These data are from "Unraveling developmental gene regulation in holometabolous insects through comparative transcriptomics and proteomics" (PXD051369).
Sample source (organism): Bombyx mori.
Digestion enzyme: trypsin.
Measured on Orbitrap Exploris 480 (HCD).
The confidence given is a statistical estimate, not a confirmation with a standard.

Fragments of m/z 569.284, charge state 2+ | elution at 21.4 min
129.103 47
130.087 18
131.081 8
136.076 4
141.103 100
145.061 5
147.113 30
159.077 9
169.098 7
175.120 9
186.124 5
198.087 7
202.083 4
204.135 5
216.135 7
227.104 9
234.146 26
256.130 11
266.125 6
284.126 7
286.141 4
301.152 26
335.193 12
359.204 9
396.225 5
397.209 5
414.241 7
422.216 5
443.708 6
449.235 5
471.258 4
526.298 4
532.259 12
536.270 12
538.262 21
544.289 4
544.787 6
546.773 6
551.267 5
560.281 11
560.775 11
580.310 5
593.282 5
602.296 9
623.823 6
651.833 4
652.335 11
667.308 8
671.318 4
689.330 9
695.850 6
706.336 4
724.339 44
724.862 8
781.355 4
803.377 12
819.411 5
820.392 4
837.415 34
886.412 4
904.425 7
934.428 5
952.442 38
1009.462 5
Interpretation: [Carbamidomethyl]-KDLGMSNTSK
Est. probability: 60%
Also possible: K[Carbamidomethyl]DLGMSNTSK 30%
Neutral mass: 1136.553 Da
Identified fragments, taking the likeliest candidate:
  147.113 y1
  234.146 y2
  335.193 y3
  449.235 y4
  536.270 y5
  667.308 y6
  724.339 y7
  837.415 y8
  952.442 y9
  186.124 b1
  301.152 b2
  414.241 b3
  471.258 b4
  602.296 b5
  689.330 b6
  803.377 b7
  904.425 b8
  129.103 y1-H2O
  130.087 y1-NH3
  216.135 y2-H2O
  819.411 y8-H2O
  820.392 y8-NH3
  934.428 y9-H2O
  284.126 b2-NH3
  396.225 b3-H2O
  397.209 b3-NH3
  671.318 b6-H2O
  886.412 b8-H2O
  443.708 b8-H2O²⁺
  560.281 precursor-H2O²⁺
  560.775 precursor-NH3²⁺
  202.083 SN internal
  286.141 DLG internal